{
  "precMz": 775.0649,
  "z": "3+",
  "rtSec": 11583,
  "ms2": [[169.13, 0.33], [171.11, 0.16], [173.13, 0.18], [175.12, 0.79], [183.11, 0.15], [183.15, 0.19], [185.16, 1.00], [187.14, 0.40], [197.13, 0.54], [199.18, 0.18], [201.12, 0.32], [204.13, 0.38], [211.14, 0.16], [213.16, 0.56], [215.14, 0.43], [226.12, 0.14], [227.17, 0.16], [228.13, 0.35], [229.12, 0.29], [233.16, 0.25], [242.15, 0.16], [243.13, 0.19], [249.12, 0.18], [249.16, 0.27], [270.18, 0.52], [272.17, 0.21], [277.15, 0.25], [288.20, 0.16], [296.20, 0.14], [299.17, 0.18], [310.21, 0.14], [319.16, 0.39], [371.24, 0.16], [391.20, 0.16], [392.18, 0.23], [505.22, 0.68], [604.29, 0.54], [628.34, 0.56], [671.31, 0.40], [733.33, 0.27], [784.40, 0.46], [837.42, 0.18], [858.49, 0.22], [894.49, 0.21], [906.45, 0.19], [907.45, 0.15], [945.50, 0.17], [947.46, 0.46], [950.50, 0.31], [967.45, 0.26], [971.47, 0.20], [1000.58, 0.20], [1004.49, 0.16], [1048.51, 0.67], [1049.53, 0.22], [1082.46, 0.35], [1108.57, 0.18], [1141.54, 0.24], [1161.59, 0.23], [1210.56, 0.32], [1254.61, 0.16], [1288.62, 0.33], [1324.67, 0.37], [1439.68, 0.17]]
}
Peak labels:
| m/z | ion |
|---|---|
| 185.16 | a2 |
| 204.13 | y2 |
| 213.16 | b2 |
| 228.13 | internal GIG |
| 242.15 | internal IGA |
| 270.18 | b3 |
| 299.17 | internal ALN |
| 319.16 | y3 |
| 392.18 | internal YEV |
| 505.22 | y5 |
| 604.29 | y6 |
| 733.33 | y7 |
| 1082.46 | y10 |
| 1210.56 | y11 |
Top hit: VLGIGALNDFLKDAYEVGEDGK
ID confidence: 90%
Formula: C104H163N25O35
Error: -0.6 ppm
Cleavages seen: 9 of 21
Protein: Major egg antigen (A0A5K4F2D7)
Protein positions: 122-143
Organism: Schistosoma mansoni
Neutral mass: 2322.173 Da
Residues the ladder does not order: V1-L2, I4-L11, D13-Y15, G18-E19, G21-K22

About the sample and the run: Source organism: Schistosoma mansoni. Sample conditions: material: male posterior third (back end); time: adult, 45 days after mouse infection; sex: male. The protein sample was treated with trypsin for digestion.